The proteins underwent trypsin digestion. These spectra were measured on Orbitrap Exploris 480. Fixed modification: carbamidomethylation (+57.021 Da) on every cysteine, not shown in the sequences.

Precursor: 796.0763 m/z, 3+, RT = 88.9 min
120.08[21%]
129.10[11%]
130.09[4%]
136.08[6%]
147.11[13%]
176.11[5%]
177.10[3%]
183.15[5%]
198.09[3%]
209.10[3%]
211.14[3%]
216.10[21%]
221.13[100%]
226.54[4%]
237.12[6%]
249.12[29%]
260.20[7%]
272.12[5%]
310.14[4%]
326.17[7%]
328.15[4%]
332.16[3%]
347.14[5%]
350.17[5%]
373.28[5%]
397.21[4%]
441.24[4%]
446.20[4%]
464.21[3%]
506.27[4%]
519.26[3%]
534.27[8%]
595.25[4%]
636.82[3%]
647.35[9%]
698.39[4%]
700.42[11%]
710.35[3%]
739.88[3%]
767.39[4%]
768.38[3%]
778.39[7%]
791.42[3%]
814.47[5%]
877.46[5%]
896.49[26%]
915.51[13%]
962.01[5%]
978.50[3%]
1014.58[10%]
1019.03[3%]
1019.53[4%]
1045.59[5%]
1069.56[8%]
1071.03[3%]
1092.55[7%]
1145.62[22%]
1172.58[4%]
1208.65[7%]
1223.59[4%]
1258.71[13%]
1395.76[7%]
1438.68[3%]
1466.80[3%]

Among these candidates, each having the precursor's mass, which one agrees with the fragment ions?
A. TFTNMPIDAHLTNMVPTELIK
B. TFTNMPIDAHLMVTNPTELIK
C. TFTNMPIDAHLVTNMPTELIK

Candidate B: TFTNMPIDAHLMVTNPTELIK.

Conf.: very strong
Peak annotations:
147.11 → y(1)
260.20 → y(2)
373.28 → y(3)
700.42 → y(6)
814.47 → y(7)
915.51 → y(8)
1014.58 → y(9)
1145.62 → y(10)
1258.71 → y(11)
1395.76 → y(12)
698.39 → y(12)(2+)
1466.80 → y(13)
791.42 → y(14)(2+)
896.49 → y(16)(2+)
962.01 → y(17)(2+)
1019.03 → y(18)(2+)
1069.56 → y(19)(2+)
249.12 → b(2)
350.17 → b(3)
464.21 → b(4)
595.25 → b(5)
129.10 → y(1)-H2O
130.09 → y(1)-NH3
332.16 → b(3)-H2O
446.20 → b(4)-H2O
1223.59 → b(11)-H2O
221.13 → a(2)
183.15 → internal PI-CO
198.09 → internal TN-H2O
209.10 → internal AH
211.14 → internal PI
216.10 → internal TN
310.14 → internal PTE-H2O
326.17 → internal PID
328.15 → internal PTE
347.14 → internal TNM
397.21 → internal PIDA
441.24 → internal PTEL
534.27 → internal PIDAH
647.35 → internal PIDAHL
120.08 → imm(F)
1019.53 → y(18)(2+)+i